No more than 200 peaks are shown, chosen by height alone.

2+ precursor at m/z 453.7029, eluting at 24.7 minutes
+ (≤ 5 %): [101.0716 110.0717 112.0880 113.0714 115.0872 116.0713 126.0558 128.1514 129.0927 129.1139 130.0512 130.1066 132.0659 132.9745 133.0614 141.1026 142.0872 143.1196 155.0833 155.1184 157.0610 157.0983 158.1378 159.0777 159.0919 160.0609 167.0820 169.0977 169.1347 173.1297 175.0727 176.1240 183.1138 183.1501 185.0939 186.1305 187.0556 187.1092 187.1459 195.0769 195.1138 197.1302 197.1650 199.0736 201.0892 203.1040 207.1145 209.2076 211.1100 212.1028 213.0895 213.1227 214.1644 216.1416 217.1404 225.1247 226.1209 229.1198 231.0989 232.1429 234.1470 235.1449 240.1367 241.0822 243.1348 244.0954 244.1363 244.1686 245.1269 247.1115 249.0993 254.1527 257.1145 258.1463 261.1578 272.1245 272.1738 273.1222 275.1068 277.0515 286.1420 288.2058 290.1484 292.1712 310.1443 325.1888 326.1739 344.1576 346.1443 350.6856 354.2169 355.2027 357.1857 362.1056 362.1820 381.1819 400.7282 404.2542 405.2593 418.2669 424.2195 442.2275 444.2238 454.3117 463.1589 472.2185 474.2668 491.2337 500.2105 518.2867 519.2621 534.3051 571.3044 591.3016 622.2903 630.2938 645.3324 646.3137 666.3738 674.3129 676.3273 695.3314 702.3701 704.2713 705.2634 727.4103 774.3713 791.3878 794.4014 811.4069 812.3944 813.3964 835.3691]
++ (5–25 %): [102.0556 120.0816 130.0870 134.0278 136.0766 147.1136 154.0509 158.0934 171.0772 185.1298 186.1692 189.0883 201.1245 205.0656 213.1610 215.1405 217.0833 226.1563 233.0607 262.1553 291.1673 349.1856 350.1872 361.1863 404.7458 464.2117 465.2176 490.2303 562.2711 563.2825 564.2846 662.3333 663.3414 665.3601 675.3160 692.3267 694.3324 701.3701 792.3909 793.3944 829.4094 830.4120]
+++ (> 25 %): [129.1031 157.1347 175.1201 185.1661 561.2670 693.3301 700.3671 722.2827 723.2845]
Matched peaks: {"175.12": "y1", "290.15": "y2", "361.19": "y3", "490.23": "y4", "561.27": "y5", "722.28": "y6", "835.37": "y7", "185.13": "b2", "346.14": "b3", "158.09": "y1-NH3", "273.12": "y2-NH3", "344.16": "y3-NH3", "472.22": "y4-H2O", "704.27": "y6-H2O", "705.26": "y6-NH3", "157.13": "a2", "272.12": "internal-AEA", "362.11": "internal-C[+58.0055]AE", "102.06": "imm. E", "112.09": "imm. R-NH3", "129.11": "imm. R", "158.14": "a2 isotope", "176.12": "y1 isotope", "491.23": "y4 isotope", "562.27": "y5 isotope", "723.28": "y6 isotope"}
Best match: ALC[+58.0055]AEADR [confident]
Mods: carboxymethylation on C3
Chemical formula: C35H59N11O15S
Backbone bonds with an ion: 7 of 7
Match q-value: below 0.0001
Source protein: Spectrin alpha chain, non-erythrocytic 1 (Sptan1, P16546)
Location: 313-320
Protein's organism: Mus musculus
Precursor neutral mass: 905.391 Da
Order not shown by the fragments: none

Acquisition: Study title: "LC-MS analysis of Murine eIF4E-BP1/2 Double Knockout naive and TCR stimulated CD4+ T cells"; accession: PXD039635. organism=Mus musculus. Experimental condition: material: CD4+ T cells. Proteolysis was carried out with trypsin. Instrument | Orbitrap Fusion.